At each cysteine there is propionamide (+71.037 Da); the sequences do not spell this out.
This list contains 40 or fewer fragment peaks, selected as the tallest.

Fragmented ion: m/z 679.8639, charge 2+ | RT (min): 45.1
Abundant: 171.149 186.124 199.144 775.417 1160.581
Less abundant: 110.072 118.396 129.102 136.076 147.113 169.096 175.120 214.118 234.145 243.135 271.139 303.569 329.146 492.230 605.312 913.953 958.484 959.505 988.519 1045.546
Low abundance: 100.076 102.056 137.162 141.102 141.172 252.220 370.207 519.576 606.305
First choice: VVDGGGVGIIEESK
P(correct): 99%
Mods: none
Chemical formula: C58H99N15O22
Monoisotopic mass: 1357.7089 Da
Error: +3.2 ppm
Bond coverage: 8 of 13
Precursor neutral mass: 1357.713 Da
Peptide ends: one end was not made by the enzyme
Peak assignments: 102.056 -> imm(E); 129.102 -> y1-H2O; 147.113 -> y1; 171.149 -> a2; 199.144 -> b2; 214.118 -> internal GGV; 234.145 -> y2; 243.135 -> internal IE; 271.139 -> internal GGGV; 329.146 -> internal VDGG; 492.230 -> y4; 605.312 -> y5; 775.417 -> y7; 988.519 -> y10; 1045.546 -> y11; 1160.581 -> y12

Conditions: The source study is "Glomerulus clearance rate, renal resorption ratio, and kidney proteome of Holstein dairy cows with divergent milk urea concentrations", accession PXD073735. Species: Bos taurus. Recorded for this sample: strain: German Holstein; material: kidney cortex and medulla; medium: total mixed ration, 15% crude protein. Enzymatic digestion was performed using trypsin. Instrument used: Q Exactive HF.